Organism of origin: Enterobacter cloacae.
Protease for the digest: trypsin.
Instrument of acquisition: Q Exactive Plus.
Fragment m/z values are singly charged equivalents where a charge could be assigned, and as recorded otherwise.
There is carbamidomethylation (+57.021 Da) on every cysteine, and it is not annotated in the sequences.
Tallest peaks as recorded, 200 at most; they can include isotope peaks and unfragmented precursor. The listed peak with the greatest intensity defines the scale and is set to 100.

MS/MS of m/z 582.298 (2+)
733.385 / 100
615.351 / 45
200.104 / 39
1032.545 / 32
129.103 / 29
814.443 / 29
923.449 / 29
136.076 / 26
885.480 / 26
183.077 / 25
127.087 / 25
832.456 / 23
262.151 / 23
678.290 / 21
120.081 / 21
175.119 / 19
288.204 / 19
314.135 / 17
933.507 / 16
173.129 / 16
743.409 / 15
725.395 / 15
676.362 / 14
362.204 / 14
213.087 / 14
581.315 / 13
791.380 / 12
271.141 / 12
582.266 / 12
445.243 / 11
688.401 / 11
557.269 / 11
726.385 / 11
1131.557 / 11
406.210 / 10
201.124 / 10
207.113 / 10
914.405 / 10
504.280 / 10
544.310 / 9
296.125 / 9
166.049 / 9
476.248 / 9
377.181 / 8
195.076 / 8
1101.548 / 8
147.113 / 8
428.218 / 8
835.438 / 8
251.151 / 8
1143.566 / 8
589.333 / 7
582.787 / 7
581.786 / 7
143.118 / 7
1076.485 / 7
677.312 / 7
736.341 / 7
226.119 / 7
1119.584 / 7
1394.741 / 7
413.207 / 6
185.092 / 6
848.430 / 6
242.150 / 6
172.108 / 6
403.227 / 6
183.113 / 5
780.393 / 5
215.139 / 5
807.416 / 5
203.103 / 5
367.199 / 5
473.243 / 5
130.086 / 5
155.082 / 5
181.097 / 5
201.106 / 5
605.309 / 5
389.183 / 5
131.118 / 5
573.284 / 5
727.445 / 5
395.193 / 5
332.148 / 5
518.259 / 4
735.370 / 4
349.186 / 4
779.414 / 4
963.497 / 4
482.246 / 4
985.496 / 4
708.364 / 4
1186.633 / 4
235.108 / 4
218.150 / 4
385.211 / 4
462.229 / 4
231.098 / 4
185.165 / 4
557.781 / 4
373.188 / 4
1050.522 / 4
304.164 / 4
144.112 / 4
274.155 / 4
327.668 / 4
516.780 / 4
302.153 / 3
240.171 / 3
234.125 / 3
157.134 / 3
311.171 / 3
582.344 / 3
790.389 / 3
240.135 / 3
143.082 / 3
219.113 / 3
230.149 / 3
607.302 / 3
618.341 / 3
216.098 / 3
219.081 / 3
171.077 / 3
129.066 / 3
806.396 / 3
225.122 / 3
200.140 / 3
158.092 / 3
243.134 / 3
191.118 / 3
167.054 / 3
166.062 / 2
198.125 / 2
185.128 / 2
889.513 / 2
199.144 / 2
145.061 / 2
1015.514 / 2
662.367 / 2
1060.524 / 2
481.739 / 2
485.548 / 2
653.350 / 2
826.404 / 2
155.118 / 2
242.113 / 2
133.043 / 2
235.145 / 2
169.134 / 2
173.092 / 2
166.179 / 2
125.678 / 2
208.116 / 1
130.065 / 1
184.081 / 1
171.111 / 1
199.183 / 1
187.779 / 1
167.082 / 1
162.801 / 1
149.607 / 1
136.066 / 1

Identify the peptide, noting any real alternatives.
ETTVGSIVDSR
Assignment confidence: high

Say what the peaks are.
mz,ion
158.092,y1-NH3
175.119,y1
203.103,a2
213.087,b2-H2O
231.098,b2
262.151,y2
314.135,b3-H2O
332.148,b3
367.199,y7^2+
377.181,y3
413.207,b4-H2O
476.248,y4
557.269,b6-H2O
589.333,y5
676.362,y6
733.385,y7
814.443,y8-H2O
832.456,y8
933.507,y9

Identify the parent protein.
Phosphotransferase RcsD (rcsD, A0ABD0BS54), residues 172 to 182 (other genes whose proteins hold it: 1).

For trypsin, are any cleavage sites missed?
The peptide contains none.